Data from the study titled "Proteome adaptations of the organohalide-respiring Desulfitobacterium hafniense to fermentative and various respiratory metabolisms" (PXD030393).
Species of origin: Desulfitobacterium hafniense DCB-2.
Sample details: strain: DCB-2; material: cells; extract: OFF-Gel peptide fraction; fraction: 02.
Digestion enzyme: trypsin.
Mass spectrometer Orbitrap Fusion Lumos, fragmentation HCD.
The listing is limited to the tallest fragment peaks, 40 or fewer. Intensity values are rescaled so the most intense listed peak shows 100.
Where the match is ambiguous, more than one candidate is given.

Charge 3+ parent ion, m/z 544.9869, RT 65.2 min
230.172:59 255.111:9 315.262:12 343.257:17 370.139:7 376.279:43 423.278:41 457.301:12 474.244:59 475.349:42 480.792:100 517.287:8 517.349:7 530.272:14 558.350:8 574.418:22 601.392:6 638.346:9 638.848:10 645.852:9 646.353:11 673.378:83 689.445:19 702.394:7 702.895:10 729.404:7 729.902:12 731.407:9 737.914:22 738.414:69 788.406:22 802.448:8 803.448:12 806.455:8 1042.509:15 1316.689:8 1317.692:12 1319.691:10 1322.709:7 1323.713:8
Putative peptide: [+229.1629]-INTDDRDVVK[+229.1629] (very high)
Modified residues: a TMT 6/10/11-plex tag on the N-terminus and a TMT 6/10/11-plex tag on K10 | Chemical formula: C64[13C]8H123N17[15N]2O23 | Share of listed intensity explained: 62% | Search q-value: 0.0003 | Neutral mass: 1631.939 Da | Cleavage: one end was not made by the enzyme | Order not fixed by the main ion series: none
Ion assignments:
230.172 59 cleaved tag
255.111 9 ?
315.262 12 a_1
343.257 17 b_1
370.139 7 ?
376.279 43 y_1
423.278 41 y_5++
457.301 12 b_2
474.244 59 ?
475.349 42 y_2
480.792 100 y_6++
517.287 8 ?
517.349 7 ?
530.272 14 b_7++
558.350 8 b_3
574.418 22 y_3
601.392 6 ?
638.346 9 ?
638.848 10 ?
645.852 9 y_9++
646.353 11 y_9++ isotope
673.378 83 b_4
689.445 19 y_4
702.394 7 ?
702.895 10 ?
729.404 7 ?
729.902 12 ?
731.407 9 ?
737.914 22 ?
738.414 69 ?
788.406 22 b_5
802.448 8 ?
803.448 12 ?
806.455 8 ?
1042.509 15 b_7-NH3
1316.689 8 ?
1317.692 12 ?
1319.691 10 ?
1322.709 7 ?
1323.713 8 ?